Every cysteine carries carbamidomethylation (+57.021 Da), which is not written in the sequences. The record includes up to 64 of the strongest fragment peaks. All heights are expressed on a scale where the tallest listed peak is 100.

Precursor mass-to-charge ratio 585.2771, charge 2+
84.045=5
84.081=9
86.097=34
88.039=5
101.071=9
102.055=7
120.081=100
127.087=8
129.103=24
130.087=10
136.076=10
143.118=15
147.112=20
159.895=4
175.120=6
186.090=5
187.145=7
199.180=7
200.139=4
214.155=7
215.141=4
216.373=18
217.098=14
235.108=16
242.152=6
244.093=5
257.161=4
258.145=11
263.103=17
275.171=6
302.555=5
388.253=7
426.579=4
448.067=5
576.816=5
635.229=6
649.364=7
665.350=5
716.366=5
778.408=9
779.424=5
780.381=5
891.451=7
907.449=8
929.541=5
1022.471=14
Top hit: FDEENFIQK
Est. probability: 99%
Mods: none; Formula: C53H76N12O18; Precursor error: -0.3 ppm; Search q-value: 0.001; Protein: Uncharacterized protein (CAUS1442_LOCUS904, A0A7R9ZJ84); Location: 76-84
Assignments: y1 = 147.112, y2 = 275.171, y3 = 388.253, y5 = 649.364, y6 = 778.408, y7 = 907.449, y8 = 1022.471, b2 = 263.103, b5 = 635.229, y1-H2O = 129.103, y1-NH3 = 130.087, y2-H2O = 257.161, y2-NH3 = 258.145, a2 = 235.108, int EN = 244.093, imm. E-H2O = 84.045, imm. K-NH3 = 84.081, imm. L/I = 86.097, imm. D = 88.039, imm. Q = 101.071, imm. E = 102.055, imm. F = 120.081

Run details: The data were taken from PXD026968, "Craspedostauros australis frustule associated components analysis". The origin of the sample is Craspedostauros australis. Recorded for this sample: material: frustule (cell wall) extract. The sample was digested using trypsin. The spectra were recorded on Q Exactive HF.